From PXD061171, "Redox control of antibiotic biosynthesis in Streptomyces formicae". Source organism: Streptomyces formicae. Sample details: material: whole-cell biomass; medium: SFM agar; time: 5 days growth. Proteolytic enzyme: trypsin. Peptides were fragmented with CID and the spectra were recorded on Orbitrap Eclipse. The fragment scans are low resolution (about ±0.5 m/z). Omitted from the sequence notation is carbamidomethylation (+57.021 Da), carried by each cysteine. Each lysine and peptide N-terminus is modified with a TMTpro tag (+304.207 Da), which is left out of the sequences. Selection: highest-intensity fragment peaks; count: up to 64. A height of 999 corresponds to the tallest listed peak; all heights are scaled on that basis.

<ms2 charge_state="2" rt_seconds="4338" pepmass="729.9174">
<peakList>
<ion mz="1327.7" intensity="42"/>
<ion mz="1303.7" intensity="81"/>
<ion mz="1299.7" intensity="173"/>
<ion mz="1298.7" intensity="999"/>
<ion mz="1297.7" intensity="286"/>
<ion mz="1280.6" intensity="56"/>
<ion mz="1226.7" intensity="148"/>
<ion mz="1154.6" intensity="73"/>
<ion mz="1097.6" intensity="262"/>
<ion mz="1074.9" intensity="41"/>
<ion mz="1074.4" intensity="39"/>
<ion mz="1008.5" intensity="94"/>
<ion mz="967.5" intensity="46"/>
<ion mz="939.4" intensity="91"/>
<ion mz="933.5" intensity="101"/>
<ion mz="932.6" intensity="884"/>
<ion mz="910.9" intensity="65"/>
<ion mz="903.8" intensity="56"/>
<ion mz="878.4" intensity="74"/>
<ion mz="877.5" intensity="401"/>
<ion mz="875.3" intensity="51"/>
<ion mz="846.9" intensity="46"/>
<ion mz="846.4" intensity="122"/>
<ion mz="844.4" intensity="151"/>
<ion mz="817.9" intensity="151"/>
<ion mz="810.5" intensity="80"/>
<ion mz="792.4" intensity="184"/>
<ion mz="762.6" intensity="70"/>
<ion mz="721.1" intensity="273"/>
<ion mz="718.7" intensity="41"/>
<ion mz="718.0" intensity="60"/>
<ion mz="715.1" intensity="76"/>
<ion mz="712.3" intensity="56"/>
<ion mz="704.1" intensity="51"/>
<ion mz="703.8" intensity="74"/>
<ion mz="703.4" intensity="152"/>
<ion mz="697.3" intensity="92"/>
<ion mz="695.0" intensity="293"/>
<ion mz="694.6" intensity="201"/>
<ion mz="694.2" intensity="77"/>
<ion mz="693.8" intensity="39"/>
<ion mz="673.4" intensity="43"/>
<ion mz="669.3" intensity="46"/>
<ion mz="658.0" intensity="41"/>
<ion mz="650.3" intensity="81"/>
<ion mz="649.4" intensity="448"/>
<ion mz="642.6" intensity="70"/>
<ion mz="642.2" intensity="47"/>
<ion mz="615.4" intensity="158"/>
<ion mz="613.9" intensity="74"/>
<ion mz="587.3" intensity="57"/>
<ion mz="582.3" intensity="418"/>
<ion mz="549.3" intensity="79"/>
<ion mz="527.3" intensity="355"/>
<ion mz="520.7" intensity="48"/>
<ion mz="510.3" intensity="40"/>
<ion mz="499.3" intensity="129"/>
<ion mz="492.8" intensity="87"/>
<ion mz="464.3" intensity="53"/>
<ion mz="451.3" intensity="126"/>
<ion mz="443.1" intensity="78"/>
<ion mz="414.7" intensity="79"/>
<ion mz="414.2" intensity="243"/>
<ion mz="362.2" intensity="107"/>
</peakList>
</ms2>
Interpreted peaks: 582.3 (y2), 877.5 (b6), 721.1 (parent-H2O++), 1097.6 (y7), 615.4 (b4), 844.4 (y4), 451.3 (y1), 362.2 (b1), 1008.5 (b7), 697.3 (y3), 549.3 (y7++), 878.4 (b6 iso1), 762.6 (b5), 587.3 (a4)
Proposed peptides:
1. GPGVFDMK	99%
Calculated monoisotopic mass: 1457.8198 Da | Mass error: +0.3 ppm | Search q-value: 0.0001 | Taxon: Streptomyces formicae | Observed mass: 1457.820 Da